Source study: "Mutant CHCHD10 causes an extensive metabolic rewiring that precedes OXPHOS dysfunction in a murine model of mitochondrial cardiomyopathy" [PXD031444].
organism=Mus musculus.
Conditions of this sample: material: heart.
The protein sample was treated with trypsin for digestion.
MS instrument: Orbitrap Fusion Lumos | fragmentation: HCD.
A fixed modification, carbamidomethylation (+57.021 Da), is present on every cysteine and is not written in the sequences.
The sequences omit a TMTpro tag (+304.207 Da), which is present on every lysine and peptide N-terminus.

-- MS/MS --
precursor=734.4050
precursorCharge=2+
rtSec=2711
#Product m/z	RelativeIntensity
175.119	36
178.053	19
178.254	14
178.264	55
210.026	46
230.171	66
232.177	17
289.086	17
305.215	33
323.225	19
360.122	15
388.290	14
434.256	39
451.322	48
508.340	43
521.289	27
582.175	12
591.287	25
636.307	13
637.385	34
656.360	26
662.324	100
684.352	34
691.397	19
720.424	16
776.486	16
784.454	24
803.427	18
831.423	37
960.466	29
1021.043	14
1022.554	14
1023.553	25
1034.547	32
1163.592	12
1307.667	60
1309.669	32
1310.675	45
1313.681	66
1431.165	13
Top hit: ESYFEGK, probability 99%
PTMs: only the fixed ones
Explained intensity: 35%
Bond coverage: 6 of 6
Fragment assignments: 305.215 -> whole tag; 434.256 -> b1; 451.322 -> y1; 508.340 -> y2; 521.289 -> b2; 637.385 -> y3; 656.360 -> a3; 684.352 -> b3; 784.454 -> y4; 803.427 -> a4; 831.423 -> b4; 960.466 -> b5; 1034.547 -> y6